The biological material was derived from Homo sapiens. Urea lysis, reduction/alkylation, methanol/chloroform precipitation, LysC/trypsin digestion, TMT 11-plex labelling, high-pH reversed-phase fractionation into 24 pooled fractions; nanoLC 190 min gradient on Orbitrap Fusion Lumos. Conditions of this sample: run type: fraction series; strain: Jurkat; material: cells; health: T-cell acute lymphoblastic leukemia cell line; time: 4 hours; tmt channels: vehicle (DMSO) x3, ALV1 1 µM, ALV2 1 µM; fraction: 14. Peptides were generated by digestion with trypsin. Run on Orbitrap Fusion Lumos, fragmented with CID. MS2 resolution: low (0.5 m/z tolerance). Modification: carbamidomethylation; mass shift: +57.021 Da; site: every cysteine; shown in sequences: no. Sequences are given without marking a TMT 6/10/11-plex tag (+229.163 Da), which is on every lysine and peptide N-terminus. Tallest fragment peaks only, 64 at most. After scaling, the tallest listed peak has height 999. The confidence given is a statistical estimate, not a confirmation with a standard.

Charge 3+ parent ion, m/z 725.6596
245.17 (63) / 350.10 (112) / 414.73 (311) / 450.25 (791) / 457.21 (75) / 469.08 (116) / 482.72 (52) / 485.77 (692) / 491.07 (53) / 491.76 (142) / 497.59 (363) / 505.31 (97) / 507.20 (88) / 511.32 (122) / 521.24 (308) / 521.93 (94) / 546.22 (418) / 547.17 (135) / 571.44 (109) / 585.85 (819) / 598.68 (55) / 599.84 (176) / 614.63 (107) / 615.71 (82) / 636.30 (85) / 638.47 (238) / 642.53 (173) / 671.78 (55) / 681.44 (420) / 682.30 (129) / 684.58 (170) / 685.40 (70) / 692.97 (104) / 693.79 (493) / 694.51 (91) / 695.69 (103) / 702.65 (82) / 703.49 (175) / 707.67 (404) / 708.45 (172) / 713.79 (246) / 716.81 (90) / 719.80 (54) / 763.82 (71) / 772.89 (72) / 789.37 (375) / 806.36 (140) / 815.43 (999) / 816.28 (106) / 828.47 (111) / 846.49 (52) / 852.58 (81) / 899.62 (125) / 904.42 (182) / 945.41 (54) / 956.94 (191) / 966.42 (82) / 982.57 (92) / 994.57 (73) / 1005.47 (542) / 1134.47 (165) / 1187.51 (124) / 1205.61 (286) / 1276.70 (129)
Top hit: SSTHGEAAAETDSRPADED - secure, 99%
Modifications: only the fixed ones
Molecular formula: C83[13C]4H136N25[15N]O39
Calculated mass: 2173.9563 Da
Mass error: +0.3 ppm
Share of listed intensity explained: 63%
Bonds covered: 11 of 18
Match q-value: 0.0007
Protein match: E3 ubiquitin-protein ligase UHRF1 (UHRF1, Q96T88)
Neutral mass: 2173.957 Da
Termini: one end was not made by the enzyme
Order taken from the database: S1-T3, G5-E6, S13-R14, P15-D17, E18-D19
Peak identities:
245.17 (63) <y2-H2O> / 350.10 (112) <none> / 414.73 (311) <b6++> / 450.25 (791) <b7++> / 457.21 (75) <none> / 469.08 (116) <none> / 482.72 (52) <none> / 485.77 (692) <b8++> / 491.07 (53) <none> / 491.76 (142) <none> / 497.59 (363) <none> / 505.31 (97) <b3> / 507.20 (88) <none> / 511.32 (122) <none> / 521.24 (308) <b9++> / 521.93 (94) <none> / 546.22 (418) <y5> / 547.17 (135) <y5 M+1> / 571.44 (109) <none> / 585.85 (819) <b10++> / 598.68 (55) <none> / 599.84 (176) <none> / 614.63 (107) <none> / 615.71 (82) <none> / 636.30 (85) <b11++> / 638.47 (238) <none> / 642.53 (173) <b4> / 671.78 (55) <none> / 681.44 (420) <b5-H2O or b18+++> / 682.30 (129) <none> / 684.58 (170) <none> / 685.40 (70) <none> / 692.97 (104) <none> / 693.79 (493) <b12++> / 694.51 (91) <none> / 695.69 (103) <none> / 702.65 (82) <none> / 703.49 (175) <none> / 707.67 (404) <none> / 708.45 (172) <none> / 713.79 (246) <none> / 716.81 (90) <none> / 719.80 (54) <precursor-H2O+++> / 763.82 (71) <none> / 772.89 (72) <none> / 789.37 (375) <y7> / 806.36 (140) <none> / 815.43 (999) <b14++> / 816.28 (106) <none> / 828.47 (111) <b6> / 846.49 (52) <none> / 852.58 (81) <none> / 899.62 (125) <b16++ or b7> / 904.42 (182) <y8> / 945.41 (54) <none> / 956.94 (191) <b17++> / 966.42 (82) <none> / 982.57 (92) <none> / 994.57 (73) <none> / 1005.47 (542) <y9> / 1134.47 (165) <y10> / 1187.51 (124) <y11-H2O> / 1205.61 (286) <y11> / 1276.70 (129) <y12>